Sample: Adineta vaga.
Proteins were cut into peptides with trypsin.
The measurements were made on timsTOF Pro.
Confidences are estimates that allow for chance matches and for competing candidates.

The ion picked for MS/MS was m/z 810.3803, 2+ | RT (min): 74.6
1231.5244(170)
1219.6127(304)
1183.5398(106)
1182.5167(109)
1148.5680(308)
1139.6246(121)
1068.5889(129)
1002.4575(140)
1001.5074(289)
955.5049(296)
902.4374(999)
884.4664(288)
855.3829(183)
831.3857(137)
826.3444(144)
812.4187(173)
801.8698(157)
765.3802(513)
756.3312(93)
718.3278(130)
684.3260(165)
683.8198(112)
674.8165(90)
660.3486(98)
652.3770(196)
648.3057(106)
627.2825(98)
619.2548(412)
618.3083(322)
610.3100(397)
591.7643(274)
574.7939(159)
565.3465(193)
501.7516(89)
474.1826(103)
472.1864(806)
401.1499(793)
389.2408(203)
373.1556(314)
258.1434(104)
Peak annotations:
y3: 389.24
y5: 618.31
y6: 765.38
y7: 902.44
y8: 1001.51
y9: 1148.57
y9^2: 574.79
y10: 1219.61
y10^2: 610.31
b4: 401.15
b5: 472.19
b6: 619.25
b7: 718.33
b8: 855.38
b9: 1002.46
b11: 1231.52
y2-H2O: 258.14
a4: 373.16
p-NH3^2: 801.87
Interpretation: C(pyrocam)SAVAFVHFNDLEK [0.70]; other [0.30]
Measured neutral mass: 1618.746 Da